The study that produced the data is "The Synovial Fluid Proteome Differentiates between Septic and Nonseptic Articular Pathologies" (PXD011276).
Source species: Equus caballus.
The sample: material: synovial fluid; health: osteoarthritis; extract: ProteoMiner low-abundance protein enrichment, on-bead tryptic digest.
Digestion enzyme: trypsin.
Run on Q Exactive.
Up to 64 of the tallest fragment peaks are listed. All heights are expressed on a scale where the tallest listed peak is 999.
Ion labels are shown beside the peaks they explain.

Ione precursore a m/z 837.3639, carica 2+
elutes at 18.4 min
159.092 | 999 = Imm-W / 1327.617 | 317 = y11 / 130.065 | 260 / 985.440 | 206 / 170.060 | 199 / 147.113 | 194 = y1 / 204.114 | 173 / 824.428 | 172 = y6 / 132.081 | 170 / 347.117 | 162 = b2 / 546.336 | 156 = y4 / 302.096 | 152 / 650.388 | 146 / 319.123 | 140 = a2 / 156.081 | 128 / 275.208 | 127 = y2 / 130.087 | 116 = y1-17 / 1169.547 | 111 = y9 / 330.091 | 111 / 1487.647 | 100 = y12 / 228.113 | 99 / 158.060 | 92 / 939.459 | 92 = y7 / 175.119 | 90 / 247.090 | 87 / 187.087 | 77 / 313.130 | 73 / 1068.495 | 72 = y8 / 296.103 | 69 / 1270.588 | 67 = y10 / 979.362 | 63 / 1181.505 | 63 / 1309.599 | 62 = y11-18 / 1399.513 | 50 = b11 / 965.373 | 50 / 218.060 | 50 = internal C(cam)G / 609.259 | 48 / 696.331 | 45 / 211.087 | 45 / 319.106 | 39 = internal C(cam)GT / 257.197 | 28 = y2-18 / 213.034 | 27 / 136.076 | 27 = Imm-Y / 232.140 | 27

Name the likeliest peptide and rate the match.
WC(cam)GTTEDYDRDKK 99%

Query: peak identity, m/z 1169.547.
m/z 1169.547 is labelled y9, which refers to the last 9 residues (TEDYDRDKK), charge 1+.

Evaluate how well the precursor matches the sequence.
Calculated m/z: 837.3648; error: -1.1 ppm.